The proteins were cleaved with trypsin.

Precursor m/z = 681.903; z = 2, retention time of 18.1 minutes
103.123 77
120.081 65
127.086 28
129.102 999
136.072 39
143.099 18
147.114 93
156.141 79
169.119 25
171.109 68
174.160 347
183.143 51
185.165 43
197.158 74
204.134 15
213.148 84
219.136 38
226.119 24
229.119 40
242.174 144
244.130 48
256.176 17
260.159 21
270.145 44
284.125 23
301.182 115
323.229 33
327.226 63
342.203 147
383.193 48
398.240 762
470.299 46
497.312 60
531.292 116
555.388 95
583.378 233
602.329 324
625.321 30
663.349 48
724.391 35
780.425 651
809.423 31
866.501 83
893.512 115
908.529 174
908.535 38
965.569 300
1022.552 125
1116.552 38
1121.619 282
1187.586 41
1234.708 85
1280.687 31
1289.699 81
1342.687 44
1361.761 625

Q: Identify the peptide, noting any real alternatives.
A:
* KIVEIPGEVPPGK | very strong

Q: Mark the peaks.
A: 129.102 is y1-H2O, 147.114 is y1, 204.134 is y2, 229.119 is int VE, 284.125 is int PGE, 342.203 is int IVE, 383.193 is int PGEV, 398.240 is y4, 470.299 is b4, 497.312 is y5, 555.388 is a5, 583.378 is b5, 780.425 is y8, 866.501 is b8, 893.512 is y9, 965.569 is b9, 1022.552 is y10, 1121.619 is y11, 1234.708 is y12

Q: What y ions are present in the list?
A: y1, y2, y4, y5, y8, y9, y10, y11 and y12.

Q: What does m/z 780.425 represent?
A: m/z 780.425 is assigned as y8, that is, the last 8 residues (PGEVPPGK), charge 1+.

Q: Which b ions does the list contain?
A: b4, b5, b8 and b9.

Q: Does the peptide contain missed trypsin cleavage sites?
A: 1; cleavage was missed after K1.